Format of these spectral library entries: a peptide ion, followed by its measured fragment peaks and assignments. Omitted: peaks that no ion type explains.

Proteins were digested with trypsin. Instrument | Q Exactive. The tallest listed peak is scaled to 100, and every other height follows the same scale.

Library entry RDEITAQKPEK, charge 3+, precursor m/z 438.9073
[101.071,10] = imm(Q)
[102.056,5] = imm(E)
[112.088,3] = imm(R-NH3)
[129.103,60] = y1-H2O
[130.087,18] = y1-NH3
[145.097,6] = TA-CO internal
[147.113,19] = y1
[173.092,3] = TA internal
[200.104,6] = AQ internal
[226.155,3] = KP internal
[227.102,14] = PE internal
[257.160,2] = QK internal
[258.145,12] = y2-H2O
[272.136,24] = b2
[276.158,9] = y2
[299.153,6] = b5-H2O^2+
[308.159,3] = b5^2+
[355.198,10] = y3-H2O
[373.208,37] = y3
[401.179,100] = b3
[483.293,2] = y4-H2O
[486.269,12] = a4
[497.240,2] = b4-NH3
[501.303,10] = y4
[514.264,33] = b4
[571.285,2] = y10-NH3^2+
[587.312,7] = a5
[597.298,16] = b5-H2O
[612.335,7] = y5-NH3
[615.313,13] = b5
[658.352,6] = a6
[686.346,3] = b6
[700.398,11] = y6
[786.413,4] = a7
[801.444,2] = y7
[814.403,5] = b7
P(correct): 99%

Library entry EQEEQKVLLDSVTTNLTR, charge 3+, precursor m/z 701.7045
[101.071,8] = imm(Q)
[102.056,19] = a1
[173.129,5] = VT-CO internal
[175.120,22] = y1
[201.123,5] = VT internal
[216.098,17] = TN internal
[240.098,31] = b2-H2O
[241.082,7] = b2-NH3
[258.108,7] = b2
[259.092,7] = EE internal
[276.165,6] = y2
[369.139,18] = b3-H2O
[389.250,5] = y3
[498.182,6] = b4-H2O
[503.293,14] = y4
[604.339,31] = y5
[626.244,7] = b5-H2O
[644.245,5] = b5
[705.388,100] = y6
[804.459,10] = y7
[853.401,19] = b7-H2O
[891.489,23] = y8
[1006.499,28] = y9
[1119.607,17] = y10
[1331.740,10] = y12
P(correct): 99%